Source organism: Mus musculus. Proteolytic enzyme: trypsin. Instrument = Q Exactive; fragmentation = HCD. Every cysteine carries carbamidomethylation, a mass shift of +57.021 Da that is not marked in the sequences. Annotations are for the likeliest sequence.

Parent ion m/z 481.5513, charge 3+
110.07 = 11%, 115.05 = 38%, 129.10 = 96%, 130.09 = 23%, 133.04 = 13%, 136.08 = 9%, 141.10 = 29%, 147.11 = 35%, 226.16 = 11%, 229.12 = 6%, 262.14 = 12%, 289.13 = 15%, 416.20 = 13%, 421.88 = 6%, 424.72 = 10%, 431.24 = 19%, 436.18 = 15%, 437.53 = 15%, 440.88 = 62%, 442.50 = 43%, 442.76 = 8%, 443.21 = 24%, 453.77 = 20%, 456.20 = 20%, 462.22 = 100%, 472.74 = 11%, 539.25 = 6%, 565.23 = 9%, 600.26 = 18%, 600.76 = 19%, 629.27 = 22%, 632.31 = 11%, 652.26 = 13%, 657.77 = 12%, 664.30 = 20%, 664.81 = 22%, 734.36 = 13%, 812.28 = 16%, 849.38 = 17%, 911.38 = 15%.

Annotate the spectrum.
147.11 (y1) | 436.18 (y3) | 565.23 (y4) | 652.26 (y5) | 812.28 (y6) | 657.77 (y9++) | 226.16 (b2) | 129.10 (y1-H2O) | 130.09 (y1-NH3) | 133.04 (imm(C(cam))) | 136.08 (imm(Y))

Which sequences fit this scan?
KPYK(gg)CSECEK (probable, 90%) or K(gg)PYKCSECEK (unlikely, 10%)

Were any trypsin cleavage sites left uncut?
Zero missed sites.